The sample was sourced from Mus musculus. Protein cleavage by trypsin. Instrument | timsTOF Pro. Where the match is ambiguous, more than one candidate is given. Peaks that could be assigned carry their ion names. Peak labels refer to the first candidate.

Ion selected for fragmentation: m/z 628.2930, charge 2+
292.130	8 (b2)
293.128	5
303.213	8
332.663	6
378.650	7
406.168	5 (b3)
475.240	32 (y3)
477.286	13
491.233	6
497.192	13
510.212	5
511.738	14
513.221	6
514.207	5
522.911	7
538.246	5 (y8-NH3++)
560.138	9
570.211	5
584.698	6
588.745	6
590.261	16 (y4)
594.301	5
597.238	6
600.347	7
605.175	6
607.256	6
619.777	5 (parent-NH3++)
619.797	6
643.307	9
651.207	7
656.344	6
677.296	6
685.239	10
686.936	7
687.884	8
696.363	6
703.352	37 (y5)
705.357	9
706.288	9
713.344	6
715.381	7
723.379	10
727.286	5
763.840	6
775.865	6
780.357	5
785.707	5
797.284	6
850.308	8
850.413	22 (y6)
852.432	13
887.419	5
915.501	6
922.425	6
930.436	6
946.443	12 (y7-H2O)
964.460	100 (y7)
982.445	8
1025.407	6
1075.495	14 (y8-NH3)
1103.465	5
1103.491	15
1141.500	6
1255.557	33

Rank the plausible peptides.
- YQNFLDYHR [0.99]

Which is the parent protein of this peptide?
Cytochrome c oxidase subunit 6B2 (Cox6b2, Q80ZN9), residues 33 to 41.

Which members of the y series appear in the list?
y3, y4, y5, y6 and y7.

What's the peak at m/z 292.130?
Identity of m/z 292.130: b2 - the first 2 residues (YQ), charge 1+.